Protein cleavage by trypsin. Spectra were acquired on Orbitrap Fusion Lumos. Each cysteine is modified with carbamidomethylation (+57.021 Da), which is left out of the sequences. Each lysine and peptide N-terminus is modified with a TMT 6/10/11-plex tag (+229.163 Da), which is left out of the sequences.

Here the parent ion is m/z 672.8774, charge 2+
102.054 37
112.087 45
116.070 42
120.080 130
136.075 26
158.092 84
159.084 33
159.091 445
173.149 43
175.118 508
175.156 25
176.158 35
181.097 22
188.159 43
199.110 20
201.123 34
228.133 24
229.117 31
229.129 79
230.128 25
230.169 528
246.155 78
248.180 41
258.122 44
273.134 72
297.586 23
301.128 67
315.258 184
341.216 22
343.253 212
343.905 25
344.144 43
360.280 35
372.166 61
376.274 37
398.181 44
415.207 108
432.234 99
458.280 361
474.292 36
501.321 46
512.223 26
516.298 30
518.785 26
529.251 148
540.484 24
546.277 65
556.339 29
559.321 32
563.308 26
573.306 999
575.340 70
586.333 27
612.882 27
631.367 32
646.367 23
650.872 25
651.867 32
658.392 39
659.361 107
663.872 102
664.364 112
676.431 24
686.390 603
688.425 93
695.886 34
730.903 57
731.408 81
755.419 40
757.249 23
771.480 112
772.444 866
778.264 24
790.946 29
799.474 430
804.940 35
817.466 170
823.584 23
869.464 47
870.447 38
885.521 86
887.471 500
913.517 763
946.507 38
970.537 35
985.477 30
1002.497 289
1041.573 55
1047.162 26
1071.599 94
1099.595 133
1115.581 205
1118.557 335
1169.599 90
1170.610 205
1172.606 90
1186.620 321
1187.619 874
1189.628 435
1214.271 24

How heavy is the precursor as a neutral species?
1343.740 Da; that is (m/z − 1.00728) times 2.

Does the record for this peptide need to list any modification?
No.

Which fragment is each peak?
175.118: y1 +R
246.155: y2 +A
432.234: y3 +W
546.277: y4 +N
659.361: y5 +I
772.444: y6 +L
887.471: y7 +D
1002.497: y8 +D
343.253: b1 +L
458.280: b2 +D
573.306: b3 +D
686.390: b4 +L
799.474: b5 +I
913.517: b6 +N
1099.595: b7 +W
158.092: y1-NH3
229.129: y2-NH3
415.207: y3-NH3
529.251: y4-NH3
755.419: y6-NH3
869.464: y7-H2O
870.447: y7-NH3
985.477: y8-NH3
315.258: a1
658.392: a4
771.480: a5
885.521: a6
1071.599: a7
663.872: precursor-H2O 2+
664.364: precursor-NH3 2+
201.123: DL-CO internal
228.133: IN internal
229.117: DL internal
230.128: WA-CO internal
258.122: WA internal
273.134: NW-CO internal
301.128: NW internal
341.216: LIN internal
344.144: DDL internal
372.166: NWA internal
112.087: imm R-NH3
159.091: imm W
230.169: intact tag

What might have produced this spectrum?
LDDLINWAR (0.99)